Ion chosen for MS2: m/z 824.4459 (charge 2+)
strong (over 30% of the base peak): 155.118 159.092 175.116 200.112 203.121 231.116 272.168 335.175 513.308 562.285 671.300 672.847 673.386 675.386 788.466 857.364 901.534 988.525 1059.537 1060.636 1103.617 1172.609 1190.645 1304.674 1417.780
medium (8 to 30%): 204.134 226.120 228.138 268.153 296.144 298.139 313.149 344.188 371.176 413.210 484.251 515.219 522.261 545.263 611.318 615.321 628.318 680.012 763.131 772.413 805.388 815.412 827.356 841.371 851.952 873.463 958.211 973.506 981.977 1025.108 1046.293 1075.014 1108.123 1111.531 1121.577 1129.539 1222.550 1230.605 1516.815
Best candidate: VMLNSDSLLLNLMGK [high, 99%]
Calculated mass: 1646.8735 Da; Error: +2.2 ppm; Backbone bonds with an ion: 8 of 14; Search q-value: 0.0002; Organism: Toxoplasma gondii; Measured neutral mass: 1646.877 Da
Identified fragments:
m/z 204.134: y2
m/z 335.175: y3
m/z 675.386: y6
m/z 788.466: y7
m/z 1103.617: y10
m/z 1190.645: y11
m/z 1304.674: y12
m/z 1417.780: y13
m/z 231.116: b2
m/z 973.506: b9
m/z 203.121: a2

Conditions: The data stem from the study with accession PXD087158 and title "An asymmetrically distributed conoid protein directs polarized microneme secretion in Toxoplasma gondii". The sample is from Toxoplasma gondii ME49. Experimental condition: extract: streptavidin enrichment of biotinylated proteins, in-gel tryptic digest. Digestion of the proteins employed trypsin.